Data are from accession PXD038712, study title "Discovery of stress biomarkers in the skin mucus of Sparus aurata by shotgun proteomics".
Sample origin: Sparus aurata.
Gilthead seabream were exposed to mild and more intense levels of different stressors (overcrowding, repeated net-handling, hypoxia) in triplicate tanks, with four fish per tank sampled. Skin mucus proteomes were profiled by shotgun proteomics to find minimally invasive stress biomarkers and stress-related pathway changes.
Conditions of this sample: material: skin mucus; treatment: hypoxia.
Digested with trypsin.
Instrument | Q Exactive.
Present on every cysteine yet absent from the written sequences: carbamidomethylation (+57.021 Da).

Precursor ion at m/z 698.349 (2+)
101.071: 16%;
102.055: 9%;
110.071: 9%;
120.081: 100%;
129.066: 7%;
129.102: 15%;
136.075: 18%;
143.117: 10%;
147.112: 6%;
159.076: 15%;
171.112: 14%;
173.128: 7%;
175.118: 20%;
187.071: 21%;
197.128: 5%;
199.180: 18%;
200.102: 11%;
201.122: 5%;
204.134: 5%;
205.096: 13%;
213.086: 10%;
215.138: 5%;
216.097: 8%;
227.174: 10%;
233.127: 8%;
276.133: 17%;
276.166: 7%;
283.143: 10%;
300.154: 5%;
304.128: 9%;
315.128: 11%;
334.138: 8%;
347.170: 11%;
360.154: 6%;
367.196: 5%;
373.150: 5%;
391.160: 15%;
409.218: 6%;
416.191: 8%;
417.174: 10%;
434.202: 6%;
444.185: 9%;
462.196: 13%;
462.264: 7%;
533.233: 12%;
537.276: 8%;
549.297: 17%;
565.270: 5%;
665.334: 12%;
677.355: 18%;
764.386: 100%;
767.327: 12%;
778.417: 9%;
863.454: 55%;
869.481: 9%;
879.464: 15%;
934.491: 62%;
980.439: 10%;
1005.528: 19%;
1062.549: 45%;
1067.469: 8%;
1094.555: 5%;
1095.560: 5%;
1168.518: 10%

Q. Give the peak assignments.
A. y1 = 175.118 | y2 = 276.166 | y4 = 462.264 | y5 = 549.297 | y6 = 677.355 | y7 = 764.386 | y8 = 863.454 | y9 = 934.491 | y10 = 1005.528 | y11 = 1062.549 | b2 = 187.071 | b3 = 334.138 | b4 = 391.160 | b5 = 462.196 | b6 = 533.233 | b4-H2O = 373.150 | b5-H2O = 444.185 | a2 = 159.076 | a5 = 434.202 | int GA = 129.066 | int VT-CO = 173.128 | int GAA = 200.102 | int VT = 201.122 | int FG = 205.096 | int SQ = 216.097 | int AFG = 276.133 | int AFGA = 347.170 | imm. Q = 101.071 | imm. F = 120.081

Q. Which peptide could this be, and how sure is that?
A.
* DAFGAAVSQSSVTR	high
Probable second peptide in the scan: LGESQTLQQFSR/2 at m/z 697.36, with b2 = 171.112 | b3 = 300.154 | y3 = 409.218 | y4 = 537.276 | y5 = 665.334 | y6 = 778.417 | y7 = 879.464 | y9 = 1094.555